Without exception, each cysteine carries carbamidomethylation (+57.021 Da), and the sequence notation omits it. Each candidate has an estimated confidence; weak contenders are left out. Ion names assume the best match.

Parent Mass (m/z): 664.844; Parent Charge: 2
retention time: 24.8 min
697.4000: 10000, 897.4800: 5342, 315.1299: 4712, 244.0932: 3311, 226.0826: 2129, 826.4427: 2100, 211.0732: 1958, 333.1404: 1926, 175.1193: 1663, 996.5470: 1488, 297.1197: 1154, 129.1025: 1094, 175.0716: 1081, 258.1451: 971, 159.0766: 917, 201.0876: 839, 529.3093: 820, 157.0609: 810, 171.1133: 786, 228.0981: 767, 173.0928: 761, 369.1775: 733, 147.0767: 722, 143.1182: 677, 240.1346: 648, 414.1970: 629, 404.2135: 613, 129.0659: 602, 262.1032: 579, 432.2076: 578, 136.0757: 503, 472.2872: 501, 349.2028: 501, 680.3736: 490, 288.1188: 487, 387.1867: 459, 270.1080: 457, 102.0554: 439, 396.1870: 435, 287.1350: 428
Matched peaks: y1 +R at 175.12, y4 +PSI at 472.29, y5 +G at 529.31, y7 +PA at 697.40, y7(2+) at 349.20, y8 +E at 826.44, y9 +A at 897.48, y10 +V at 996.55, b2 +SS at 175.07, b3 +S at 262.10, b4 +A at 333.14, b5 +V at 432.21, y7-NH3 at 680.37, b2-H2O at 157.06, b3-H2O at 244.09, b4-H2O at 315.13, b5-H2O at 414.20, a2 at 147.08, a5 at 404.21, int(AG) at 129.07, int(AV-CO) at 143.12, int(SA) at 159.08, int(AV) at 171.11, int(AE-CO) at 173.09, int(AE) at 201.09, int(SAV-H2O) at 240.13, int(SAV) at 258.15, int(AEPA) at 369.18, immonium E at 102.06
Best match: SSSAVAEPAGPSIR [0.99]
Calculated mass: 1327.6732 Da; Intensity explained: 82%; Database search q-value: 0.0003; Residues whose order the peaks leave open: P8-A9, P11-I13

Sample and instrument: Species sampled: Macrostomum lignano. Conditions of this sample: strain: DV1. Digest: trypsin. Run on Q Exactive, fragmented with HCD.